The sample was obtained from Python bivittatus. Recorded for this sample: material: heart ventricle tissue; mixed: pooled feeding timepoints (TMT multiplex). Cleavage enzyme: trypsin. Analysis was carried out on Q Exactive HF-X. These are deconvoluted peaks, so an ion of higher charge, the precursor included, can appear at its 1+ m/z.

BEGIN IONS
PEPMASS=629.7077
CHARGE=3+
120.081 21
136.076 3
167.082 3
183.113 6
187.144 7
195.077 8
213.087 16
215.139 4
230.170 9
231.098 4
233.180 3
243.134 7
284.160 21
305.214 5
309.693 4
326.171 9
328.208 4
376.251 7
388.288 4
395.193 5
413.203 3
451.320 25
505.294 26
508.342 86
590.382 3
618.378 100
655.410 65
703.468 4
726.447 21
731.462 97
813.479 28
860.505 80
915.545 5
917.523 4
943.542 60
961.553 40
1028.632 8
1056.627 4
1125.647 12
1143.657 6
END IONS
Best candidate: (+304.21)-AELLETLSAFGK(+304.21)
Confidence in the match: confident, 99%
Modified residues: a TMTpro tag on the N-terminus and a TMTpro tag on K12
Elemental formula: C74[13C]14H145N15[15N]4O25
Share of listed intensity explained: 87%
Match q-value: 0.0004
Assignments:
y1 451.32
y2 508.34
y3 655.41
y3^2+ 328.21
y4 726.45
y5 813.48
b1 376.25
b2 505.29
b3 618.38
b4 731.46
b5 860.51
b6 961.55
b6-H2O 943.54
b7-H2O 1056.63
b8-H2O 1143.66
a3 590.38
a4 703.47
int(TL-CO) 187.14
int(ET-H2O) 213.09
int(TL) 215.14
int(ET) 231.10
int(EL) 243.13
imm. F 120.08
whole tag 305.21